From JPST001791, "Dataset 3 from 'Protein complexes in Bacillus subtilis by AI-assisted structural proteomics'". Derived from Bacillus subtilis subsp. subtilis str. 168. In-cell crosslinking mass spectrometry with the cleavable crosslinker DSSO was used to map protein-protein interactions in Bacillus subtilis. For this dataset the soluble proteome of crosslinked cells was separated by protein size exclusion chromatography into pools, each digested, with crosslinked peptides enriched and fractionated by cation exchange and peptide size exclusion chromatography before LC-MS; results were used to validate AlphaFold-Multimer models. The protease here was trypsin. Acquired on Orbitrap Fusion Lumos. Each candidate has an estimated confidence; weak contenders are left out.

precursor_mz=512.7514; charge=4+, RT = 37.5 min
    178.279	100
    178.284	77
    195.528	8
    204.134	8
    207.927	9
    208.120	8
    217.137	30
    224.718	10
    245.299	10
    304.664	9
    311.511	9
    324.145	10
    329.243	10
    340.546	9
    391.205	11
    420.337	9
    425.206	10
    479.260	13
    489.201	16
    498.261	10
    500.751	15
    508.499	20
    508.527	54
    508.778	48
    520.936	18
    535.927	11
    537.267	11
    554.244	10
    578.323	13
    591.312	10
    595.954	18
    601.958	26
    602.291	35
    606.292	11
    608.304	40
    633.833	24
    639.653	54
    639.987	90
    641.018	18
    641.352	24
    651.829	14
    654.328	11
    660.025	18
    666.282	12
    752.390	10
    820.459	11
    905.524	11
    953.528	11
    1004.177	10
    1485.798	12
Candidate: MLEDEKPTHM[Oxidation]LVAFDAGK
ID confidence: 0.90
PTMs: oxidation on M10 | Chemical formula: C89H142N22O29S2 | Mass error: +0.5 ppm | Matched intensity: 34% | Cleavages seen: 8 of 17 | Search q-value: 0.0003 | Residues whose order the peaks leave open: E3-D4, E5-K6, P7-M10, L11-V12, F14-A16, G17-K18
Ions assigned: 204.134 y2 | 217.137 a2 | 489.201 b4 | 508.499 prec-NH3++++ | 537.267 y5 | 601.958 y16+++ | 602.291 y16+++ isotope | 608.304 y6 | 639.653 y17+++ | 639.987 y17+++ isotope | 651.829 y12++ | 820.459 y8